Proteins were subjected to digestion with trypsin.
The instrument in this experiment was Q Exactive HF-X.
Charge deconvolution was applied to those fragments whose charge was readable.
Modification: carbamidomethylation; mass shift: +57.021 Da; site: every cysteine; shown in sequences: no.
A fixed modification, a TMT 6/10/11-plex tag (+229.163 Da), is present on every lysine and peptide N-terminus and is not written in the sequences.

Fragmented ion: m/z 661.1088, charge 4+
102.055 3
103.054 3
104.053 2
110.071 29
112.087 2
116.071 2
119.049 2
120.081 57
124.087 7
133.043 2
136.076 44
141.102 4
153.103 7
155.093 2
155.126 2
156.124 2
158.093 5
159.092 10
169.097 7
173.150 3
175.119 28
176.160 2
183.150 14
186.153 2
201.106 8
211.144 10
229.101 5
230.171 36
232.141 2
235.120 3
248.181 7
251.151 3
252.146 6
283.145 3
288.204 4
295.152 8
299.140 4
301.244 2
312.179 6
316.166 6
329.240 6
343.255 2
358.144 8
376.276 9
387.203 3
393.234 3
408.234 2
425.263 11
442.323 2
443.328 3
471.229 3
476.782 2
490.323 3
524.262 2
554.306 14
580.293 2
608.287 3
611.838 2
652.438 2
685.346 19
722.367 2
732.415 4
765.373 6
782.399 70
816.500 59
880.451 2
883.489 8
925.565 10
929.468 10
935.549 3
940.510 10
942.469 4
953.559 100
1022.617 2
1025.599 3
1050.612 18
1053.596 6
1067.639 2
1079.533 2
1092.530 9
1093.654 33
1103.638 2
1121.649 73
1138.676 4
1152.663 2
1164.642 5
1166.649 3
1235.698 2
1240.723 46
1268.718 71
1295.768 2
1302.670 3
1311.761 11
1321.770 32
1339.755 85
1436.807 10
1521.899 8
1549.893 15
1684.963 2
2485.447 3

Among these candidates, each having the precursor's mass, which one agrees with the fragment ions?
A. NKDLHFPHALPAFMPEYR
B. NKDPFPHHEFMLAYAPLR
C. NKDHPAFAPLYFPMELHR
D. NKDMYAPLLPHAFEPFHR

Candidate C.

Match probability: 0.99
Ions assigned:
imm(E) 102.055
imm(M) 104.053
imm(H) 110.071
imm(R-NH3) 112.087
imm(F) 120.081
imm(Y) 136.076
internal-PA-CO 141.102
y1-NH3 158.093
internal-PA 169.097
y1 175.119
internal-PL-CO 183.150
internal-PM-CO 201.106
internal-PL 211.144
internal-PM 229.101
intact tag 230.171
internal-HP 235.120
internal-LH 251.151
y2-NH3 295.152
y2 312.179
internal-PAF 316.166
internal-PME 358.144
internal-PAFA 387.203
y3-NH3 408.234
y3 425.263
internal-PMEL 471.229
y4 554.306
internal-PMELH 608.287
y5 685.346
y6-NH3 765.373
y6 782.399
b3 816.500
a4 925.565
y7 929.468
b4-H2O 935.549
b4 953.559
a5 1022.617
b5 1050.612
y8 1092.530
a6 1093.654
b6-H2O 1103.638
b6 1121.649
a7 1240.723
b7 1268.718
y10 1302.670
a8 1311.761
b8 1339.755
b9 1436.807
a10 1521.899
b10 1549.893